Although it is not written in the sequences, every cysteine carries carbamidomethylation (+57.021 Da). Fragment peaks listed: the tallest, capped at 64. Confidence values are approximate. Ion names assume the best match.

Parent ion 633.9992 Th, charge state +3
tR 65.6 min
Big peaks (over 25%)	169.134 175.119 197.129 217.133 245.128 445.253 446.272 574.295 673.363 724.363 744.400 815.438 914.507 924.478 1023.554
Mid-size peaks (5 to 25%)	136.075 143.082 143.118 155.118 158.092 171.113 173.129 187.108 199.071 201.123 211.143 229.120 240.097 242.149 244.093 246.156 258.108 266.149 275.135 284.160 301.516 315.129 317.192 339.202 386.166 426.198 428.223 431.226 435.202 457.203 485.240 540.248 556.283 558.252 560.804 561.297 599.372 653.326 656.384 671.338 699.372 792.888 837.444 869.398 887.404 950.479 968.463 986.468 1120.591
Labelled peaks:
* 143.082 = b2
* 143.118 = internal-VA-CO
* 158.092 = y1-NH3
* 171.113 = internal-VA
* 173.129 = internal-TV-CO
* 175.119 = y1
* 201.123 = internal-TV
* 229.120 = internal-LD
* 240.097 = b3-H2O
* 242.149 = internal-VAA
* 244.093 = internal-DQ
* 246.156 = y2
* 258.108 = b3
* 315.129 = internal-ADQ
* 317.192 = y3
* 386.166 = b4
* 428.223 = y4-NH3
* 445.253 = y4
* 457.203 = b5
* 556.283 = y5-H2O
* 558.252 = b6
* 574.295 = y5
* 653.326 = b7-H2O
* 671.338 = b7
* 673.363 = y6
* 744.400 = y7
* 815.438 = y8
* 869.398 = b9-H2O
* 887.404 = b9
* 914.507 = y9
* 968.463 = b10-H2O
Best candidate: AADQATLDTVVAAVEQAAR (almost certain, 99%)
PTMs: none | Error: +3.2 ppm | Intensity explained: 52% | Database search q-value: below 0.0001 | Precursor neutral mass: 1898.976 Da | Residues whose order the peaks leave open: D8-T9

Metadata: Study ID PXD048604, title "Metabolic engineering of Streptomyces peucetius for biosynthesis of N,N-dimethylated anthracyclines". Taxonomy: Streptomyces peucetius subsp. caesius. Proteins were cut into peptides with trypsin. How were the spectra acquired? On Q Exactive HF, using HCD.